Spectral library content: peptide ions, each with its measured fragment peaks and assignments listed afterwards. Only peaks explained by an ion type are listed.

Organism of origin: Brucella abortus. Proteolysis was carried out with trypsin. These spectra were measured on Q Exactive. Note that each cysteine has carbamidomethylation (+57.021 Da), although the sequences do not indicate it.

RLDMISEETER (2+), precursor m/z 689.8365
157.11|7.4 y1-H2O+
158.09|7.4 y1-NH3+
175.12|65.8 y1+
385.22|68.5 b3+
405.21|25.6 y3+
534.26|30.4 y4+
629.35|5.8 b5+
680.83|20.8 p-H2O++
681.32|100.0 p-NH3++
716.38|6.9 b6+
750.33|5.9 y6+
845.42|20.9 b7+
946.47|16.3 a8+
974.47|28.3 b8+
994.45|64.5 y8+
1075.51|6.4 b9+
1109.48|16.5 y9+
1176.57|14.9 a10+
1204.55|25.1 b10+
1222.56|29.6 y10+
Confidence: confident, 99%

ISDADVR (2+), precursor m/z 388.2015
158.09|4.1 y1-NH3+
173.13|16.1 a2+
175.12|19.5 y1+
201.12|10.7 b2+
257.16|5.7 y2-NH3+
274.19|100.0 y2+
460.25|23.1 y4+
575.28|32.8 y5+
644.30|6.0 y6-H2O+
662.31|86.0 y6+
Confidence: confident, 99%